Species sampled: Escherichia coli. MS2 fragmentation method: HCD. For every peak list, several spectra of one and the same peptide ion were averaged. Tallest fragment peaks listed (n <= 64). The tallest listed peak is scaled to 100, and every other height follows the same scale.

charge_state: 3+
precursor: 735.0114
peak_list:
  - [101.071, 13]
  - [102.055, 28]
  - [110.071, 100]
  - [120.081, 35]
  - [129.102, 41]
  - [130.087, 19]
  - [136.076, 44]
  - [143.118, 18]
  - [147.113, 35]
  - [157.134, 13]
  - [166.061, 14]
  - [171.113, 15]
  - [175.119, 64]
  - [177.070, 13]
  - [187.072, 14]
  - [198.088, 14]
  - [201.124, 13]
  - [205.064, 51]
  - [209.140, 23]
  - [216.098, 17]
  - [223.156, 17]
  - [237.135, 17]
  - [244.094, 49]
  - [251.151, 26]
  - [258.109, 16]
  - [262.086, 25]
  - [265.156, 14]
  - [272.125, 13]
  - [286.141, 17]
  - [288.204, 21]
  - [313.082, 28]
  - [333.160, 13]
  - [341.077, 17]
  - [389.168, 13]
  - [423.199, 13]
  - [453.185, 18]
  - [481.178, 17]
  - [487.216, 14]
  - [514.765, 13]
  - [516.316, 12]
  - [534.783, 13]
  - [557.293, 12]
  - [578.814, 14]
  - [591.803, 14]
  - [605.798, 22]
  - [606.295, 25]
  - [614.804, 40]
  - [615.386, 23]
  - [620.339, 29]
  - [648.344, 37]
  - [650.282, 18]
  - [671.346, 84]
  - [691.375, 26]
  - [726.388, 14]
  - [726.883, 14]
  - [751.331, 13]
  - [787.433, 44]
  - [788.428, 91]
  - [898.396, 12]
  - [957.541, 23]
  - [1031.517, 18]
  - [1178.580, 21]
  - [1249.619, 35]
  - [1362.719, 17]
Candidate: M[Oxidation]GGVGNDGHIAFNEPASSLASR (90%)
Modified residues: oxidation on M1
Chemical formula: C91H143N29O33S
Calculated mass: 2202.0124 Da
Explained intensity: 36%
Residues whose order the peaks leave open: M1-G2, V4-I10, N13-E14, S17-S21
Assigned peaks:
m/z 102.055: immonium E
m/z 110.071: immonium H
m/z 120.081: immonium F
m/z 175.119: y1
m/z 177.070: a2
m/z 198.088: b3-CH4SO
m/z 205.064: b2
m/z 262.086: b3
m/z 333.160: internal AFN
m/z 423.199: internal DGHI
m/z 620.339: y6
m/z 691.375: y7
m/z 788.428: y8
m/z 1031.517: y10
m/z 1178.580: y11
m/z 1249.619: y12